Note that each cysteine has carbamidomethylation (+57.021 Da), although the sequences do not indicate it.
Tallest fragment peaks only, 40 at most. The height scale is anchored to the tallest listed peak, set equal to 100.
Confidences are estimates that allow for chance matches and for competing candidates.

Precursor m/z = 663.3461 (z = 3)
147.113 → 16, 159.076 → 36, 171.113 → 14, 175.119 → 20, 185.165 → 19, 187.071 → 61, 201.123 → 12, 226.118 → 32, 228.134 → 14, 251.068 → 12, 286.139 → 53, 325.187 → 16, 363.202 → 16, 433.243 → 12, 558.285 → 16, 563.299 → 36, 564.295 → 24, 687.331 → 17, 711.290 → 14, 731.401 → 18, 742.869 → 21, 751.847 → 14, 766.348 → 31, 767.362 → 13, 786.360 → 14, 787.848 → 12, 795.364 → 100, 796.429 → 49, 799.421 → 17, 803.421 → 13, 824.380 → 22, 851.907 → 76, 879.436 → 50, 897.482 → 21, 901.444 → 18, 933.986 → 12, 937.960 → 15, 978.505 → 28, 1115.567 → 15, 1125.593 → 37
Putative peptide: LGGYLTDENKTPENPAIR - highly likely
PTMs: none
Calculated monoisotopic mass: 1987.0011 Da
Intensity explained: 17%
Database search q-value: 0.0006
Measured neutral mass: 1987.016 Da
Residues whose order the peaks leave open: T6-K10, P12-I17
Fragment annotation: 171.113: b2, 175.119: y1, 228.134: b3, 742.869: y13²⁺, 796.429: y7, 799.421: y14²⁺, 897.482: y8, 937.960: y17²⁺

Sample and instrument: Material from Pocillopora acuta was analysed. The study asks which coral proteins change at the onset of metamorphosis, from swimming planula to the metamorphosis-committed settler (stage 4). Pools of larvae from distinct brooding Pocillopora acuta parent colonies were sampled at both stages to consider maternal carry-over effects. Experimental condition: material: whole larvae (pool of 10); time: planula larva. Proteins were digested with trypsin. Instrument = Q Exactive HF; fragmentation = HCD.